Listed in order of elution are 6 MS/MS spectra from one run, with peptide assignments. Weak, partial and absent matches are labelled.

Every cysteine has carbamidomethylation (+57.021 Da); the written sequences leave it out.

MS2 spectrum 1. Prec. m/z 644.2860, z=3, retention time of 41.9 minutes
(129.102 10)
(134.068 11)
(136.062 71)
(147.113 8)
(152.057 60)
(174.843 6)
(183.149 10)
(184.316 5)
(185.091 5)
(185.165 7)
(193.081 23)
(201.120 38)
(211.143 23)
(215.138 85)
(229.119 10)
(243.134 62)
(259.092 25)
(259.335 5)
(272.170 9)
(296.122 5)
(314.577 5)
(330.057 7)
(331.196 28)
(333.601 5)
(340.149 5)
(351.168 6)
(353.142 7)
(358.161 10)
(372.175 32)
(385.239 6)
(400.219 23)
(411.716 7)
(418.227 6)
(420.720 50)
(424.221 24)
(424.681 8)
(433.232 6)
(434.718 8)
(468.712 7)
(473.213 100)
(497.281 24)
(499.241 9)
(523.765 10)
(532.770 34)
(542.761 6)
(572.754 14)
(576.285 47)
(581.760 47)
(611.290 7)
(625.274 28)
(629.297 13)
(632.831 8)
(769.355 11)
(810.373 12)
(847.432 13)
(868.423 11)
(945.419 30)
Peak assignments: 215.138 is a2+, 243.134 is b2+, 581.760 is y11-H3PO4++, 372.175 is b3+, 625.274 is y12-H3PO4++, 331.196 is y3+, 400.219 is y4-H3PO4+, 810.373 is y7+, 358.161 is int. EEV, 129.102 is y1-H2O+, 147.113 is y1+, 468.712 is y9-H3PO4++, 340.149 is int. EEV-H2O
Top hit: IEEVLSPEGS(+79.97)PSKS(+79.97)PSK - 75% or IEEVLSPEGS(+79.97)PS(+79.97)KSPSK - 20%
Positional isomers that this scan does not fully resolve.

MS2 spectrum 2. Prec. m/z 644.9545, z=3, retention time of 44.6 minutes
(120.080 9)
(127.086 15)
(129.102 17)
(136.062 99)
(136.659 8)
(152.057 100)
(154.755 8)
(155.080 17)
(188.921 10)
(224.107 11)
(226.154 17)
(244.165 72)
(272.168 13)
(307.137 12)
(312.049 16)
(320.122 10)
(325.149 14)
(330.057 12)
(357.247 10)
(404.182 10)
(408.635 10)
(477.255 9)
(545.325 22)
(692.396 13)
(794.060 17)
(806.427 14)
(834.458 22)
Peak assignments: 244.165 is y2+, 545.325 is y5+, 155.080 is b2+, 129.102 is y1-H2O+, 226.154 is y2-H2O+, 127.086 is a2+, 806.427 is y7+, 325.149 is b4-H3PO4+, 692.396 is y6+, 224.107 is b3-H2O+, 357.247 is y3+, 120.080 is F immonium
Top hit: GPST(+79.97)PKS(+79.97)PGASNFSTLPK - 45% or GPS(+79.97)TPKS(+79.97)PGASNFSTLPK - 25% or GPSTPKS(+79.97)PGAS(+79.97)NFSTLPK - 5% or GPST(+79.97)PKSPGAS(+79.97)NFSTLPK - 5% or other - 20%
Positional isomers that this scan does not fully resolve.

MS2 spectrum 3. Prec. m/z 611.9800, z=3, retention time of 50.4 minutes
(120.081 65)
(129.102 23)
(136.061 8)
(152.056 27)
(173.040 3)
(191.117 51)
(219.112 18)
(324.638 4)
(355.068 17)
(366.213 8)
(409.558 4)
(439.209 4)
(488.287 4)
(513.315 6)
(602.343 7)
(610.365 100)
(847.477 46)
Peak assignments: 610.365 is y6+, 120.081 is F immonium, 191.117 is a2+, 847.477 is y9-H3PO4+, 219.112 is b2+, 602.343 is y12-H3PO4++, 513.315 is y5+, 488.287 is y10-H3PO4++
Top hit: AFGSGIDIKPGT(+79.97)PPIAGR - 90%

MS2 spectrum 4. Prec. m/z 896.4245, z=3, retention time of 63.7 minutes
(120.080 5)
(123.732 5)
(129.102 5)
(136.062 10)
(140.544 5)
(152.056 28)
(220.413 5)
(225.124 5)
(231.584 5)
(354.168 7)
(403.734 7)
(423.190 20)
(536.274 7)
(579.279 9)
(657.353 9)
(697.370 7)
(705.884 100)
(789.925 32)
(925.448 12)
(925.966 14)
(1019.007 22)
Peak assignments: 705.884 is y14++, 789.925 is y16++, 423.190 is b4-H2O+, 657.353 is y13++, 403.734 is y7++, 536.274 is b5-H2O+, 354.168 is b3+, 697.370 is y14-NH3++, 225.124 is b2+
Top hit: (-17.03)-QLESLWSDS(+79.97)PAPPGPQAGPPSRPPR - 45% or (-17.03)-QLES(+79.97)LWSDSPAPPGPQAGPPSRPPR - 35% or (-17.03)-QLESLWS(+79.97)DSPAPPGPQAGPPSRPPR - 10%
Positional isomers that this scan does not fully resolve.

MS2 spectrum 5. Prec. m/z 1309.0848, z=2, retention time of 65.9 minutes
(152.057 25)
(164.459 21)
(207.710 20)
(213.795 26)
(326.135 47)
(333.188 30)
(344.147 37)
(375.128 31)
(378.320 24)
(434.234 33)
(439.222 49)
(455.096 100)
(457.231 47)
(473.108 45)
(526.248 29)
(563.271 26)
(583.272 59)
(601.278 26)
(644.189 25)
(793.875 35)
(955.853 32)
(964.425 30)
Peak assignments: 583.272 is b6-H2O+, 439.222 is b4-H2O+, 457.231 is b4+, 326.135 is b3-H2O+, 344.147 is b3+, 434.234 is y4+, 333.188 is y3+, 964.425 is y10-H3PO4+, 526.248 is b5-H2O+, 563.271 is y5+, 601.278 is b6+
Top hit: (+42.01)-AETLSGLGDSGAAGAAALSS(+79.97)ASSETGTR - 25% or (+42.01)-AETLSGLGDSGAAGAAALSSASS(+79.97)ETGTR - 20% or (+42.01)-AETLSGLGDSGAAGAAALSSAS(+79.97)SETGTR - 20% or (+42.01)-AETLSGLGDSGAAGAAALS(+79.97)SASSETGTR - 20%
Positional isomers that this scan does not fully resolve.

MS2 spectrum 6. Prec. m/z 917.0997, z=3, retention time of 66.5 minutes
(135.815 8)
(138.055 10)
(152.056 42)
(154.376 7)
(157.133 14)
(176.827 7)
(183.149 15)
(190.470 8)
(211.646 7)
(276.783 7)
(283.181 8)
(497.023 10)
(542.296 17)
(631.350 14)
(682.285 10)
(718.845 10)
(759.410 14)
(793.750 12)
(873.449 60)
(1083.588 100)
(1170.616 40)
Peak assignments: 1083.588 is y9+, 873.449 is y7+, 1170.616 is y10+, 542.296 is y9++, 631.350 is y5+, 759.410 is y6+, 157.133 is a2+
Top hit: ALS(+79.97)YAS(+79.97)LDKEDLLSPINQNTLQR - 25% or ALS(+79.97)Y(+79.97)ASLDKEDLLSPINQNTLQR - 15% or ALSY(+79.97)AS(+79.97)LDKEDLLSPINQNTLQR - 15% or other - 45%
Positional isomers that this scan does not fully resolve.

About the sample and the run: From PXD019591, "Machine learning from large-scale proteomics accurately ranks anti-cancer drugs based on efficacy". organism=Homo sapiens. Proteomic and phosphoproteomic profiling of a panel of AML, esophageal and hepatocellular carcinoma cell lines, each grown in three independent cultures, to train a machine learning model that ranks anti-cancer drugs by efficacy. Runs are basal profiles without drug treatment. Sample conditions: material: cancer cell line. The protease here was trypsin. Recorded on Q Exactive Plus.